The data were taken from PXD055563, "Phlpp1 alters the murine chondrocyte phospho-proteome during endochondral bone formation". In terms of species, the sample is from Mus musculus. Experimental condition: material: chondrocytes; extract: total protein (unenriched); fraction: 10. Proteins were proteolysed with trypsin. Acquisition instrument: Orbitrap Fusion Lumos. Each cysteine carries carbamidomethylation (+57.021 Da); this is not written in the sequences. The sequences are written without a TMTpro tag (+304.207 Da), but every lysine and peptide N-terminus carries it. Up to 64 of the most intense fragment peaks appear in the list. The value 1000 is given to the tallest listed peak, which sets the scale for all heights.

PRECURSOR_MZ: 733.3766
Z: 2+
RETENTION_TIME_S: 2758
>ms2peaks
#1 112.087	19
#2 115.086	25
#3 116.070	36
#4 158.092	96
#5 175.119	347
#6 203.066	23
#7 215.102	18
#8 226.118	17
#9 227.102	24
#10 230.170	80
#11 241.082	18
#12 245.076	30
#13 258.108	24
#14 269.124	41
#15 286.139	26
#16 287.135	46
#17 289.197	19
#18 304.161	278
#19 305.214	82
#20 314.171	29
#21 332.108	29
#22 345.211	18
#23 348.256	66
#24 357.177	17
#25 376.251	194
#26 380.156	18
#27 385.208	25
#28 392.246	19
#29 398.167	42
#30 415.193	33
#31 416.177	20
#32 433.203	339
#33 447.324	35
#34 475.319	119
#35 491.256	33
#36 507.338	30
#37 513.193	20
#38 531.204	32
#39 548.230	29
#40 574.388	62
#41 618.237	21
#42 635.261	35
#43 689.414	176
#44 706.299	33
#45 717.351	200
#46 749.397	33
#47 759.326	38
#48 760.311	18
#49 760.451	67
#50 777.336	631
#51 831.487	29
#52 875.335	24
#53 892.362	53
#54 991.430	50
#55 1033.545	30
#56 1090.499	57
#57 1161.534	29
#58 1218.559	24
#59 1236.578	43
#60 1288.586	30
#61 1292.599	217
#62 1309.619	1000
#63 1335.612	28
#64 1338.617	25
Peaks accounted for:
112.087,Imm-R-NH3
158.092,y(1)-NH3
175.119,y(1)
203.066,int(SD)
215.102,int(VD)
245.076,int(DE)
258.108,int(DAA)
286.139,int(VDA)
287.135,y(2)-NH3
304.161,y(2)
305.214,cleaved tag
314.171,int(VVD)
332.108,int(SDE)
348.256,a(1)
357.177,int(VDAA)
376.251,b(1)
385.208,int(VVDA)
415.193,y(3)-H2O
416.177,y(3)-NH3
433.203,y(3)
447.324,a(2)
475.319,b(2)
531.204,y(4)-NH3
548.230,y(4)
574.388,b(3)
618.237,y(5)-NH3
635.261,y(5)
689.414,b(4)
706.299,y(6)
759.326,y(7)-H2O
760.311,y(7)-NH3
760.451,b(5)
777.336,y(7)
831.487,b(6)
875.335,y(8)-NH3
892.362,y(8)
991.430,y(9)
1033.545,b(8)
1090.499,y(10)
Plausible peptides:
  AVVDAASDEER (near certain)
PTMs: only the fixed ones
Error: +0.4 ppm
Share of listed intensity explained: 61%
Backbone bonds with an ion: 10 of 10
Neutral mass: 1464.739 Da